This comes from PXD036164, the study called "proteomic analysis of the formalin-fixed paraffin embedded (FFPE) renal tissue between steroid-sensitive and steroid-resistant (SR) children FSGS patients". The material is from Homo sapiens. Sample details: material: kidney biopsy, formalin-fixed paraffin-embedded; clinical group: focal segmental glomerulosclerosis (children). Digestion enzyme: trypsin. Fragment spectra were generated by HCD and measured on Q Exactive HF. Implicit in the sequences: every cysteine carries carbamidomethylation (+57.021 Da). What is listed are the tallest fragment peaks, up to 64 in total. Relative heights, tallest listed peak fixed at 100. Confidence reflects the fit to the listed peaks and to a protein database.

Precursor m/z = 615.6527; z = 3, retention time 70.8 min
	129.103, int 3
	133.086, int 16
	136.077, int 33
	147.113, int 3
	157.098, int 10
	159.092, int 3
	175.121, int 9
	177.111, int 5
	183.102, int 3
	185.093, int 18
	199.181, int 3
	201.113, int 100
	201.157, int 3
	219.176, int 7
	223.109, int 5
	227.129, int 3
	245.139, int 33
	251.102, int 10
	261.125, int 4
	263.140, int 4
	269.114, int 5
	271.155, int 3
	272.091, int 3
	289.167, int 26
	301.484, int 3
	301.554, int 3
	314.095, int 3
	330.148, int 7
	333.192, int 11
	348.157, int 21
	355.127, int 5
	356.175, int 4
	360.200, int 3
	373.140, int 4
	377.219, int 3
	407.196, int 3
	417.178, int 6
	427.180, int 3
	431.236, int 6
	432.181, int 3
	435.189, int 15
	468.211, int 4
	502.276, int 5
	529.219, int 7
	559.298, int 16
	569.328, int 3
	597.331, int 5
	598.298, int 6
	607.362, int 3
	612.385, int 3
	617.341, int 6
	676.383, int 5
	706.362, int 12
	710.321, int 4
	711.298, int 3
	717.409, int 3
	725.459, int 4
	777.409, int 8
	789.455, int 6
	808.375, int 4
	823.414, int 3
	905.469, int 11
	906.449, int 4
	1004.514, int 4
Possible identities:
1. [Formyl]-ENTLNQLVGAAFGAAGQR - 90%
Chemical formula: C78H125N25O27
Precursor error: +10.1 ppm
Bonds covered: 11 of 17
Source protein: Methylmalonate-semialdehyde/malonate-semialdehyde dehydrogenase [acylating], mitochondrial (ALDH6A1, Q02252)
Residues: 299-316
Neutral mass: 1843.936 Da
Residues the ladder does not order: E1-N2, L4-L7, G9-A10, G16-Q17
Peaks accounted for:
- y6, 559.298
- y7, 706.362
- y10, 905.469
- y1, 175.121
- y8, 777.409
- y4, 431.236
- y5, 502.276
- b3-H2O, 355.127
- y11, 1004.514
- b6-H2O, 710.321
- b3, 373.140
- b4-H2O, 468.211
- b2, 272.091
- y3, 360.200
- b6-NH3, 711.298
- b7-H2O, 823.414